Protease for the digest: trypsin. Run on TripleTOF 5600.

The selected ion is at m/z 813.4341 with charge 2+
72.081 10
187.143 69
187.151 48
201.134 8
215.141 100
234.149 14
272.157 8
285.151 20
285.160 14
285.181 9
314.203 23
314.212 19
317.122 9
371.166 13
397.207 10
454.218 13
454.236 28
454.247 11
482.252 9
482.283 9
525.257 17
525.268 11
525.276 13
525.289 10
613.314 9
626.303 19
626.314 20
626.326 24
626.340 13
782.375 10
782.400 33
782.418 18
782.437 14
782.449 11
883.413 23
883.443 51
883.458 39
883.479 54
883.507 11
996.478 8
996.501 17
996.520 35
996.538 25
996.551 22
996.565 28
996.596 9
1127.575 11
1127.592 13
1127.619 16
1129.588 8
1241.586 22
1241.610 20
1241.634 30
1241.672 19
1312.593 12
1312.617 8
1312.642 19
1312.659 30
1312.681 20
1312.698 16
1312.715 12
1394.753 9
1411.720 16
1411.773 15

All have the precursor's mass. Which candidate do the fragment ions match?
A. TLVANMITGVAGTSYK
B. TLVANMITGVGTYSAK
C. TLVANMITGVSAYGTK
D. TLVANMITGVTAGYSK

D fits best.

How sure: 99%
Annotation: 72.081 is imm(V); 187.143 is a2; 215.141 is b2; 234.149 is y2; 314.203 is b3; 397.207 is y3; 454.236 is y4; 482.252 is b5-NH3; 525.268 is y5; 626.314 is y6; 782.400 is y8; 883.458 is y9; 883.479 is b9-H2O; 996.538 is y10; 1127.575 is y11; 1241.610 is y12; 1312.659 is y13; 1411.720 is y14